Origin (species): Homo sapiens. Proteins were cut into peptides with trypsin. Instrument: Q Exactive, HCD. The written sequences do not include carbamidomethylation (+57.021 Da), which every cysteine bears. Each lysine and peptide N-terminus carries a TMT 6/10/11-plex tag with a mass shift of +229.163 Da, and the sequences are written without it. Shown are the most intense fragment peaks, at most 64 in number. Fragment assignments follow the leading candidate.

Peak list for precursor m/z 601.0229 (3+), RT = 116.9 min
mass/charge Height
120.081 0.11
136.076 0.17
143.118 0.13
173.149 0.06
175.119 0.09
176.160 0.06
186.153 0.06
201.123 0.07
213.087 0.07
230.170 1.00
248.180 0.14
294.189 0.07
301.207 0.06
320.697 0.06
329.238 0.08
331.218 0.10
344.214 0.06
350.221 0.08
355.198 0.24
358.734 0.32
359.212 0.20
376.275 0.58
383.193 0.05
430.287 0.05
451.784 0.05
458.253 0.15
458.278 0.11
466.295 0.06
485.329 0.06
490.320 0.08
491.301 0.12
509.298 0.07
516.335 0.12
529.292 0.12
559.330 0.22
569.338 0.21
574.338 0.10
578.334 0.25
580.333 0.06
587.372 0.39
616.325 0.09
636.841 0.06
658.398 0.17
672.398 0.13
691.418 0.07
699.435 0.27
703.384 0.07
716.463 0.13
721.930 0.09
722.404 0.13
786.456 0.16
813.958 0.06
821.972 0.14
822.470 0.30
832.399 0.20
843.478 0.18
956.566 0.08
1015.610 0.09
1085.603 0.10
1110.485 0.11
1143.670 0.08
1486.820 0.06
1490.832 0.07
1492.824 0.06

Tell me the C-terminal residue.
Lysine (K)

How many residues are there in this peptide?
Residues: 12.

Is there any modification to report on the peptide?
Modifications to report: none.

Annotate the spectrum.
m/z 230.170: intact tag
m/z 331.218: a1
m/z 350.221: y4-NH3 2+
m/z 358.734: y4 2+
m/z 359.212: b1
m/z 376.275: y1
m/z 430.287: a2
m/z 458.278: b2
m/z 559.330: b3
m/z 658.398: b4
m/z 672.398: y10 2+
m/z 699.435: y4-NH3
m/z 716.463: y4
m/z 721.930: y11 2+
m/z 786.456: b5
m/z 843.478: b6
m/z 956.566: b7
m/z 1015.610: y7
m/z 1085.603: b8
m/z 1143.670: y8

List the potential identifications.
EVTVQGLEPSRK
Confidence in the match: firm, 99%
Likely interfering peptide: NNASTDYDLSDK (3+), giving b2 458.253, y2 491.301, b3 529.292, y3 578.334, b4 616.325, y4 691.418, b6 832.399, b8 1110.485